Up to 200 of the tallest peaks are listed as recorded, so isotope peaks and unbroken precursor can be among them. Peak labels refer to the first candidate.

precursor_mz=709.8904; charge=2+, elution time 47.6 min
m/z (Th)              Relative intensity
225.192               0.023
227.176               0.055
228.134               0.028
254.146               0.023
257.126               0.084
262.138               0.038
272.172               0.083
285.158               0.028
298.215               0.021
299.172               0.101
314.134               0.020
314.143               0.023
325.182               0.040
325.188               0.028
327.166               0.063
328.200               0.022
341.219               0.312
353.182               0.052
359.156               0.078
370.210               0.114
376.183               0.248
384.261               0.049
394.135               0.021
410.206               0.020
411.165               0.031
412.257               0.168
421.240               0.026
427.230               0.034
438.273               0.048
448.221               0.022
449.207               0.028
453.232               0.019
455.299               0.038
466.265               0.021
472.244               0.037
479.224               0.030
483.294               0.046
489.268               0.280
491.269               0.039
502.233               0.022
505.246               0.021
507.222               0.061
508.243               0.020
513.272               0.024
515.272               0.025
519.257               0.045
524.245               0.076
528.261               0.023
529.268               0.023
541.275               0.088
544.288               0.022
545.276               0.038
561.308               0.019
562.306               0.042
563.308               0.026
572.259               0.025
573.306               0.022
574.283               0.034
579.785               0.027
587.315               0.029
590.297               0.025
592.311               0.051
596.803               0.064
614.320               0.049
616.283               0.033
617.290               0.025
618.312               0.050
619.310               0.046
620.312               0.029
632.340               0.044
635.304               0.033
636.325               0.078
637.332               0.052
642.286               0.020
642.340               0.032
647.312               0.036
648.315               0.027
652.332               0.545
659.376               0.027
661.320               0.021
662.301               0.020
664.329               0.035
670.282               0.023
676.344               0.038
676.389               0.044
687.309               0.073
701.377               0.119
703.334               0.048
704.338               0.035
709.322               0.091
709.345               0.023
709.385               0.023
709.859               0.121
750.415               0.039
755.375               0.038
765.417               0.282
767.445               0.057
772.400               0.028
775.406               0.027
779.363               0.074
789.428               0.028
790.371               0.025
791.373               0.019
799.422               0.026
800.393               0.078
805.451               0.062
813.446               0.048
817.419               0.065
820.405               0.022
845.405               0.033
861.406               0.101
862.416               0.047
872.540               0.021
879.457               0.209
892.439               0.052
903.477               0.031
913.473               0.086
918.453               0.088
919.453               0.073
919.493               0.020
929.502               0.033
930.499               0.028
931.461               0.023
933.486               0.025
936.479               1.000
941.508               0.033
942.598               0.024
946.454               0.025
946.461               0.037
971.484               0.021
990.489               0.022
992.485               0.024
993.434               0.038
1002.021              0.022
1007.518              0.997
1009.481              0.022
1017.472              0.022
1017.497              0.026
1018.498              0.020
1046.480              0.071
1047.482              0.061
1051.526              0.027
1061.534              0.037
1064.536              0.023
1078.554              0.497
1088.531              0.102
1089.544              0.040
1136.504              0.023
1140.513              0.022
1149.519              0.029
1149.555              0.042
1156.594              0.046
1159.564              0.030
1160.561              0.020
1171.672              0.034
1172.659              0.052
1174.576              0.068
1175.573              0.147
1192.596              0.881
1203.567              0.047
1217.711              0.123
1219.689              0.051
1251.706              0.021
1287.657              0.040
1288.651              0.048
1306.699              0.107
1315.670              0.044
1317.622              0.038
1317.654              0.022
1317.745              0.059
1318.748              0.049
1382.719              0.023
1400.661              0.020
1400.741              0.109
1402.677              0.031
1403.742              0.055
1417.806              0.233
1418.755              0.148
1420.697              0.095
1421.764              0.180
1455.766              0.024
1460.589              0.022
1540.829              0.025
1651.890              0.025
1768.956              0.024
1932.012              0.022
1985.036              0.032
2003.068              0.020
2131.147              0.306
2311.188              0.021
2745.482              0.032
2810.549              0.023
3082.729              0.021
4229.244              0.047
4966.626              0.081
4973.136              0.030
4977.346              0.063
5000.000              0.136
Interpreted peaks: 262.138 [y(2)]; 376.183 [y(3)]; 489.268 [y(4)]; 652.332 [y(5)]; 765.417 [y(6)]; 879.457 [y(7)]; 936.479 [y(8)]; 1007.518 [y(9)]; 1078.554 [y(10)]; 1192.596 [y(11)]; 596.803 [y(11)++]; 227.176 [b(2)]; 341.219 [b(3)]; 412.257 [b(4)]; 483.294 [b(5)]; 767.445 [b(8)]; 359.156 [y(3)-NH3]; 472.244 [y(4)-NH3]; 635.304 [y(5)-NH3]; 990.489 [y(9)-NH3]; 1061.534 [y(10)-NH3]; 1175.573 [y(11)-NH3]; 1288.651 [y(12)-NH3]; 466.265 [b(5)-NH3]; 750.415 [b(8)-NH3]; 913.473 [b(9)-NH3]; 384.261 [a(4)]; 455.299 [a(5)]; 701.377 [precursor-NH3++]; 228.134 [internal-IN]; 257.126 [internal-NAA]; 285.158 [internal-GNL]; 299.172 [internal-INA]; 370.210 [internal-INAA]; 448.221 [internal-GNLY]
Peptide call: LINAAGNLYLNDK (prob. 99%)
Elemental formula: C63H103N17O20
Precursor mass error: +6.8 ppm
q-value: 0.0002
Measured neutral mass: 1417.766 Da

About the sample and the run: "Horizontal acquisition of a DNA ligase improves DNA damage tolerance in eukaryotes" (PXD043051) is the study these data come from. The biological material was derived from Adineta vaga. Peptides were generated by digestion with trypsin. Instrument = timsTOF Pro.